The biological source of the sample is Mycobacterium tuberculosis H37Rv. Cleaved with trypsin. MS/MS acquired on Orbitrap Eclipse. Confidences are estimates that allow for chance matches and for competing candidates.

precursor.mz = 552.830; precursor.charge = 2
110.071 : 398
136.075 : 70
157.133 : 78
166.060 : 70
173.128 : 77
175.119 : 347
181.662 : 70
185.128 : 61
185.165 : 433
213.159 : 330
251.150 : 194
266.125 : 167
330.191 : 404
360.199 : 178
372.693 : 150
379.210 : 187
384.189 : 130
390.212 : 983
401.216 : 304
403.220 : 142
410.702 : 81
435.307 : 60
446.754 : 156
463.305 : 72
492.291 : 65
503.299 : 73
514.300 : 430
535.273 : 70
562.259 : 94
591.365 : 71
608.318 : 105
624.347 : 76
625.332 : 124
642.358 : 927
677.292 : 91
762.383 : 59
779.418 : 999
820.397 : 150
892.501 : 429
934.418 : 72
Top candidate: VLIHQLPER
Confidence in the match: 99%
Mods: none; Molecular formula: C50H85N15O13; Explained intensity: 77%; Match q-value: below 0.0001; Species: Mycobacterium tuberculosis; Measured neutral mass: 1103.645 Da; Residues whose order the peaks leave open: P7-E8
Peak annotations:
110.071 : 398 <imm H>
136.075 : 70 <unassigned>
157.133 : 78 <unassigned>
166.060 : 70 <unassigned>
173.128 : 77 <unassigned>
175.119 : 347 <y1>
181.662 : 70 <unassigned>
185.128 : 61 <unassigned>
185.165 : 433 <a2>
213.159 : 330 <b2>
251.150 : 194 <int IH>
266.125 : 167 <int HQ>
330.191 : 404 <unassigned>
360.199 : 178 <unassigned>
372.693 : 150 <unassigned>
379.210 : 187 <int IHQ>
384.189 : 130 <y3-NH3>
390.212 : 983 <y6(2+)>
401.216 : 304 <y3>
403.220 : 142 <unassigned>
410.702 : 81 <unassigned>
435.307 : 60 <a4>
446.754 : 156 <y7(2+)>
463.305 : 72 <b4>
492.291 : 65 <int LIHQ>
503.299 : 73 <y8(2+)>
514.300 : 430 <y4>
535.273 : 70 <unassigned>
562.259 : 94 <unassigned>
591.365 : 71 <b5>
608.318 : 105 <unassigned>
624.347 : 76 <y5-H2O>
625.332 : 124 <y5-NH3>
642.358 : 927 <y5>
677.292 : 91 <unassigned>
762.383 : 59 <unassigned>
779.418 : 999 <y6>
820.397 : 150 <unassigned>
892.501 : 429 <y7>
934.418 : 72 <unassigned>